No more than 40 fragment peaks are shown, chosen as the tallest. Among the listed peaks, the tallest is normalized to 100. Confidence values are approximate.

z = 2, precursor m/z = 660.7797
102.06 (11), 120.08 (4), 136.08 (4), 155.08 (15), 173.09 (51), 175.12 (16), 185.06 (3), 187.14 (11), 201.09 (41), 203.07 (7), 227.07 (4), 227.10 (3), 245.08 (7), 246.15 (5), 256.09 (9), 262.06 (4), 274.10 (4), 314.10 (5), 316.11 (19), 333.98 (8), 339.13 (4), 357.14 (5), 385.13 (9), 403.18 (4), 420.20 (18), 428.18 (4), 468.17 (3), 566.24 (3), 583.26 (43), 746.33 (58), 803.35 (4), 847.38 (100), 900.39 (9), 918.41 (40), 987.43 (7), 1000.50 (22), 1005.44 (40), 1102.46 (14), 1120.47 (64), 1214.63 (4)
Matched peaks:
175.12	y(1)
246.15	y(2)
420.20	y(3)
583.26	y(4)
746.33	y(5)
847.38	y(6)
918.41	y(7)
1005.44	y(8)
1120.47	y(9)
201.09	b(2)
316.11	b(3)
403.18	y(3)-NH3
566.24	y(4)-NH3
900.39	y(7)-H2O
987.43	y(8)-H2O
1102.46	y(9)-H2O
385.13	b(4)-H2O
173.09	a(2)
185.06	internal-DS-H2O
203.07	internal-DS
227.07	internal-ED-H2O
245.08	internal-ED
256.09	internal-DSA-H2O
274.10	internal-DSA
428.18	internal-TYY
102.06	imm(E)
136.08	imm(Y)
Proposed sequence: AEDSATYYC(+71.04)AR, probability 0.90
Mods: propionamide on C9
Theoretical neutral mass: 1319.5452 Da
Explained intensity: 87%
Precursor neutral mass: 1319.545 Da
Residues the ladder does not order: A1-E2

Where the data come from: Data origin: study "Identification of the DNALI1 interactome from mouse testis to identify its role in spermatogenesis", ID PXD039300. Species sampled: Mus musculus. Experimental condition: material: testis; genotype: Dnali1 knockout; treatment: anti-DNALI1 immunoprecipitation; extract: anti-DNALI1 immunoprecipitate; method: Orbitrap Fusion HCD DDA. Enzyme used for proteolysis: trypsin. Where isotope peaks gave a fragment's charge, it was converted to its singly charged m/z.